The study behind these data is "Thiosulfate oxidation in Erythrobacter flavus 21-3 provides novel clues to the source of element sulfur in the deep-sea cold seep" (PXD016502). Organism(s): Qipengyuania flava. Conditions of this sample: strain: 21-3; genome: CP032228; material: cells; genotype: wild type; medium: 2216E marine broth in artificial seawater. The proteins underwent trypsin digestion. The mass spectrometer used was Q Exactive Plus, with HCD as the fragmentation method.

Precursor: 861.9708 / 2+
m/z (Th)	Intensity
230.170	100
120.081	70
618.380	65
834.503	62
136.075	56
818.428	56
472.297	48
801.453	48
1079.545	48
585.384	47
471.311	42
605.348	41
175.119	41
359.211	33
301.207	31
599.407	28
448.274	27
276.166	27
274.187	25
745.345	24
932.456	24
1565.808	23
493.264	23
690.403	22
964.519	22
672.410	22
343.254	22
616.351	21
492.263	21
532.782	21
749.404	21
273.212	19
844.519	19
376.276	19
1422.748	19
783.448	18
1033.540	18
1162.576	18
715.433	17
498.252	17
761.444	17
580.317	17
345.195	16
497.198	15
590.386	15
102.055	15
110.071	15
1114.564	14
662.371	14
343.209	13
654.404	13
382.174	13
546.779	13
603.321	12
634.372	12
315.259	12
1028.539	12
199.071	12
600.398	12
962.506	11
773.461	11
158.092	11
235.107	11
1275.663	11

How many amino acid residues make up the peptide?
The peptide has 14 residues.

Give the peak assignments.
175.12: y1, 274.19: y2, 962.51: y9, 1033.54: y10, 1162.58: y11, 1275.66: y12, 1422.75: y13, 301.21: b1, 448.27: b2, 690.40: b4, 761.44: b5, 158.09: y1-NH3, 273.21: a1, 102.06: imm E, 120.08: imm F, 230.17: cleaved tag

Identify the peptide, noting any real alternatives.
[TMT6plex]-AFIEAFGANIGEVR
Est. probability: 0.99

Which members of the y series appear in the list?
y1, y2, y9, y10, y11, y12 and y13.

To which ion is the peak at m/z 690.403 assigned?
What appears at m/z 690.403 is b4, namely the first 4 residues (AFIE), charge 1+.

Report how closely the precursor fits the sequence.
By calculation the m/z is 861.9725, which means an error of -1.9 ppm.

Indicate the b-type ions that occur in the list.
b1, b2, b4 and b5.